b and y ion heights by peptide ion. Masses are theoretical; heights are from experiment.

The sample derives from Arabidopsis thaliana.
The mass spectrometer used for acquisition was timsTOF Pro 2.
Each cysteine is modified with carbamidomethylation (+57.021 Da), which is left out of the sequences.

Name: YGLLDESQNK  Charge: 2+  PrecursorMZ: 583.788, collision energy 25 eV
261.156 0.27 y2
334.176 0.85 b3
447.260 0.48 b4
476.246 0.23 y4
605.289 0.44 y5
691.330 0.40 b6
720.316 0.90 y6
778.362 0.34 b7
833.400 1.00 y7
946.484 0.32 y8
1003.505 0.33 y9

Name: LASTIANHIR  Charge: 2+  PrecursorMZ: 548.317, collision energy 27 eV
373.208 0.47 b4
539.305 0.98 y4
610.342 0.75 y5
723.426 1.00 y6
808.431 0.70 b8
824.474 0.48 y7
911.506 0.42 y8
982.543 0.07 y9

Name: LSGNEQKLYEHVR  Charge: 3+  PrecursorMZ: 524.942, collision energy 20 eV
540.289 0.43 y4
601.320 0.69 y9^2
686.852 0.97 y11^2
703.352 0.78 y5
730.368 1.00 y12^2
816.436 0.39 y6
944.531 0.59 y7

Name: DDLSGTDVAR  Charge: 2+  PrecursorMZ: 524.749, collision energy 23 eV
344.145 0.67 b3
460.251 0.54 y4
561.299 1.00 y5
618.321 0.51 y6
705.353 0.30 y7
818.437 0.59 y8

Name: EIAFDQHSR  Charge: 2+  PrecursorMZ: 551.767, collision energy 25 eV
399.210 0.99 y3
527.268 0.96 y4
642.295 0.56 y5
789.364 1.00 y6
860.401 0.69 y7

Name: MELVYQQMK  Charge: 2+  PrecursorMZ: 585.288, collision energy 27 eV
261.090 1.00 b2
374.174 0.91 b3
534.270 0.67 y4
697.334 0.46 y5
796.402 0.60 y6
909.486 0.45 y7
1038.529 0.34 y8

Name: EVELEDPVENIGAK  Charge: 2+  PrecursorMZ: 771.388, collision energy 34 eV
471.245 0.93 b4
502.298 0.65 y5
631.341 0.91 y6
827.462 0.91 y8
942.489 0.62 y9
1071.532 0.80 y10
1184.616 0.84 y11
1267.605 0.78 b11
1313.658 1.00 y12

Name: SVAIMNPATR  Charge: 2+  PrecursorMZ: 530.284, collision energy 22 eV
347.204 0.50 y3
444.257 0.60 y4
558.299 0.70 y5
689.340 0.33 y6
802.424 0.50 y7
873.461 1.00 y8

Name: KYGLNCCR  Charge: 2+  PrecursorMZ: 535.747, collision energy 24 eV
349.187 1.00 b3
495.180 0.18 y3
576.314 0.60 b5
609.223 0.33 y4
722.307 0.66 y5
779.329 0.08 y6
942.392 0.73 y7

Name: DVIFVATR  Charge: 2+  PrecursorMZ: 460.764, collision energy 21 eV
328.187 0.38 b3
347.204 0.21 y3
446.272 0.32 y4
574.324 0.34 b5
593.341 1.00 y5
706.425 0.51 y6

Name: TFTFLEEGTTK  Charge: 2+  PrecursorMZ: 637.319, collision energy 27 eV
406.230 0.70 y4
535.272 0.37 y5
664.315 0.89 y6
777.399 0.73 y7
868.409 0.08 b7
924.467 0.53 y8
1025.515 0.82 y9
1026.478 1.00 b9
1172.583 0.30 y10

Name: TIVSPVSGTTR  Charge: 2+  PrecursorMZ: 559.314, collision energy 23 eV
314.207 0.71 b3
401.239 0.41 b4
434.236 1.00 y4
521.268 0.61 y5
620.336 0.56 y6
684.393 0.33 b7
717.389 0.57 y7
804.421 0.39 y8
903.489 0.77 y9

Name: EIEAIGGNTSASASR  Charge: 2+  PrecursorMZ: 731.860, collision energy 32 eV
372.177 1.00 b3
443.214 0.83 b4
491.257 0.35 y5
556.298 0.60 b5
578.289 0.62 y6
793.380 0.41 y8
850.401 0.58 y9
907.423 0.15 y10
1020.507 0.65 y11
1220.587 0.55 y13